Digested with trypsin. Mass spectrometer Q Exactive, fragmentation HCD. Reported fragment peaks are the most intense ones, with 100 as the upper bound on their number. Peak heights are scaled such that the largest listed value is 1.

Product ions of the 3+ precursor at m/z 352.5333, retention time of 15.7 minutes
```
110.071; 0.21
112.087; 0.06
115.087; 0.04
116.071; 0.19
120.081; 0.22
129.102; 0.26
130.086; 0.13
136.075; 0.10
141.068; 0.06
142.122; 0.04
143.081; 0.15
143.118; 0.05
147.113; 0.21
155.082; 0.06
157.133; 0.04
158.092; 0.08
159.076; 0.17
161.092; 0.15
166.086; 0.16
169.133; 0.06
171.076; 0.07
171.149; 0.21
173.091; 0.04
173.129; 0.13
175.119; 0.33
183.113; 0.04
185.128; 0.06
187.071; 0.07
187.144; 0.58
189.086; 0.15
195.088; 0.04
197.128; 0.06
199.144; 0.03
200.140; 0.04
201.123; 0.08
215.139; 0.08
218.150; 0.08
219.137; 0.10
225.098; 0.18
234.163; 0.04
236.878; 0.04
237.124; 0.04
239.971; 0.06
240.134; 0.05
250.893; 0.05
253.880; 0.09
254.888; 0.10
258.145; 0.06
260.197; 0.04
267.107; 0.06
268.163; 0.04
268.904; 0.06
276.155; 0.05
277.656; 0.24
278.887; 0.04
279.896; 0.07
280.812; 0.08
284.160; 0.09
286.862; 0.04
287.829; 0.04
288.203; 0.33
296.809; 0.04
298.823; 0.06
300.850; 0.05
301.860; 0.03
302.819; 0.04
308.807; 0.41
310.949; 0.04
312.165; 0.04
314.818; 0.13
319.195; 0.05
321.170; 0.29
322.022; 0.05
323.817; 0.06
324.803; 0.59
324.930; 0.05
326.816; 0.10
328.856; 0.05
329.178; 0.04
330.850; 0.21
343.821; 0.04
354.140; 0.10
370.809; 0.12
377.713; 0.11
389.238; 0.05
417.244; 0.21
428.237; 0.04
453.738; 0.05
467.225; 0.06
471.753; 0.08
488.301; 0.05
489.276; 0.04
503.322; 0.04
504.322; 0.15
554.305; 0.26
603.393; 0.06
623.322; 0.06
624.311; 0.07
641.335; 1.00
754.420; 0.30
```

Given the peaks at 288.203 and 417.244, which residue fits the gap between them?
Gap 129.041: glutamate (E), residue mass 129.043.

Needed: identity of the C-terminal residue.
R (arginine).

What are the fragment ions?
175.119 y1 +R, 288.203 y2 +L, 417.244 y3 +E, 554.305 y4 +H, 277.656 y4^2+, 641.335 y5 +S, 321.170 y5^2+, 754.420 y6 +I, 377.713 y6^2+, 428.237 y7^2+ +T, 471.753 y8^2+ +S, 201.123 b2 +IS, 158.092 y1-NH3, 623.322 y5-H2O, 624.311 y5-NH3, 312.165 y5-H2O^2+, 183.113 b2-H2O, 284.160 b3-H2O, 173.129 a2, 354.140 int SHE, 467.225 int ISHE, 110.071 H immonium, 112.087 R-NH3 immonium

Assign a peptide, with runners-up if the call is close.
ISTISHELR (confidence 0.99)